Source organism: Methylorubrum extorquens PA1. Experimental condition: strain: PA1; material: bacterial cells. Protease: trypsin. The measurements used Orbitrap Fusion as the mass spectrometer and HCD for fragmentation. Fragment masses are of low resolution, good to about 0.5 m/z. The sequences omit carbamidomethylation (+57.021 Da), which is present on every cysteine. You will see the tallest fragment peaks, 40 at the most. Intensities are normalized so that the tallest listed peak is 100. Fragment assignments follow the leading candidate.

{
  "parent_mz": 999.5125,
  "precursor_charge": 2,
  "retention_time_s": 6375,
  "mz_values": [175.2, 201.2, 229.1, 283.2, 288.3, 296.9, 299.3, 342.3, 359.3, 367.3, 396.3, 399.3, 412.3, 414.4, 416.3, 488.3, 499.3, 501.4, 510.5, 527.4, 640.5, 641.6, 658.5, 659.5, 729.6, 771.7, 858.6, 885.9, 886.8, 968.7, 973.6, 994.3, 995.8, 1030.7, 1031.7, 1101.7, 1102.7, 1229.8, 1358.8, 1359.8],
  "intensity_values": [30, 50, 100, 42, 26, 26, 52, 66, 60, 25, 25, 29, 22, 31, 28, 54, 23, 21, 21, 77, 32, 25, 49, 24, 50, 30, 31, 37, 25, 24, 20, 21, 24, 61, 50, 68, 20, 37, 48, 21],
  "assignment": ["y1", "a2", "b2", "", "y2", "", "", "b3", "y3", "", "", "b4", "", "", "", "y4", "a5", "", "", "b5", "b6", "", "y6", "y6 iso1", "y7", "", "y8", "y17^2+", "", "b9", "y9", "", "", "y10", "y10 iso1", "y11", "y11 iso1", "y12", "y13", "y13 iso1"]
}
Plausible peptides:
1. DLLGQIEQAGDEAGLEALR: 0.99
Mods: none | Formula: C84H140N24O32 | Theoretical neutral mass: 1997.0065 Da | Explained intensity: 72% | Bond coverage: 16 of 18 | Protein: Phenylalanine--tRNA ligase alpha subunit (pheS, A0A2N9AUF0) | Taxon: Methylorubrum extorquens | Precursor neutral mass: 1997.010 Da | Order not shown by the fragments: D1-L2, G14-L15